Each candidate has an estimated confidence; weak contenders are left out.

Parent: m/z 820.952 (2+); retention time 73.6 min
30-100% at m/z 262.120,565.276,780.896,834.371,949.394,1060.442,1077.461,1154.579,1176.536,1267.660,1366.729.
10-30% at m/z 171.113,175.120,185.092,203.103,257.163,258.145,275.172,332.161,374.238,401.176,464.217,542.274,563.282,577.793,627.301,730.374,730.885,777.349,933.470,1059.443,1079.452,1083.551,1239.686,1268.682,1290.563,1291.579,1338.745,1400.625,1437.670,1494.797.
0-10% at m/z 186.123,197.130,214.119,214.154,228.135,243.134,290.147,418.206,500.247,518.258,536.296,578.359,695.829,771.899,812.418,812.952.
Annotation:
y2	275.172
y3	374.238
b2	243.134
b9	1083.551
b9 2+	542.274
b10	1154.579
b10 2+	577.793
b11	1267.660
b12	1366.729
b13	1494.797
y2-H2O	257.163
y2-NH3	258.145
a12	1338.745
internal-EDVR	500.247
Leading candidate: LEEDVRNLNAIVQK - 90%
Modifications: none
Elemental formula: C70H121N21O24
Theoretical neutral mass: 1639.8893 Da
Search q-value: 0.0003
Protein's organism: Mus musculus

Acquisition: The sample comes from Mus musculus. Proteolysis: trypsin. Instrument: Orbitrap Exploris 480, HCD.